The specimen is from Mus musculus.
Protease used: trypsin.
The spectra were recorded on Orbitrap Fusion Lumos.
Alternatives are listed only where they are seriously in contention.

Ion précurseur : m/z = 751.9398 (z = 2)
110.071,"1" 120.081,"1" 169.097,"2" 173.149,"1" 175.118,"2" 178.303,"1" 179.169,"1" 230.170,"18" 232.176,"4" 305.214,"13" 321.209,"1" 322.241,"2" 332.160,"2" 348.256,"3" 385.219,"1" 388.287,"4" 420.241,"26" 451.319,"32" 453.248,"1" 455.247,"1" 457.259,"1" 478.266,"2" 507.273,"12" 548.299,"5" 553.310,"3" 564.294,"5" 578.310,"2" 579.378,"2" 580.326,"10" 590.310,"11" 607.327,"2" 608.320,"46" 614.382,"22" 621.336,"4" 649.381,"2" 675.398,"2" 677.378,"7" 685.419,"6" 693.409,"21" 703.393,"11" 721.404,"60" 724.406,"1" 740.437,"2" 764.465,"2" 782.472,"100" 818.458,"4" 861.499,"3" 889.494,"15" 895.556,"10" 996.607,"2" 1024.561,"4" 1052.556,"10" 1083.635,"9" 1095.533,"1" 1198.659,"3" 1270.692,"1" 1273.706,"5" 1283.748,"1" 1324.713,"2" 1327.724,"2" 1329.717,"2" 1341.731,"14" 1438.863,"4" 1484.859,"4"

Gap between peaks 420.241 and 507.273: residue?
The two peaks differ by 87.032; this matches serine (S), residue mass 87.032.

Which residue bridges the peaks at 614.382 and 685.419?
For a gap of 71.037, the match is alanine (A), with residue mass 71.037.

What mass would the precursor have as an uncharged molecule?
In daltons, 1501.865, from (m/z − 1.00728) × 2.

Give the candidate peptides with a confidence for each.
(+304.21)-DSTLPAYK(+304.21) (0.99)

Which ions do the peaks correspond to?
PA internal: 169.10
tag ion: 305.21
PAY internal: 332.16
b1: 420.24
y1: 451.32
b2: 507.27
a3: 580.33
b3-H2O: 590.31
b3: 608.32
y2: 614.38
y3: 685.42
a4: 693.41
b4-H2O: 703.39
b4: 721.40
y4-H2O: 764.47
y4: 782.47
b5: 818.46
a6: 861.50
b6: 889.49
y5: 895.56
y6: 996.61
a7: 1024.56
b7: 1052.56
y7: 1083.64

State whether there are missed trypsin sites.
None were missed.

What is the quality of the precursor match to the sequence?
That is an error of +0.9 ppm, since the calculated m/z is 751.9391.

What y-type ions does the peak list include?
y1, y2, y3, y4, y5, y6 and y7.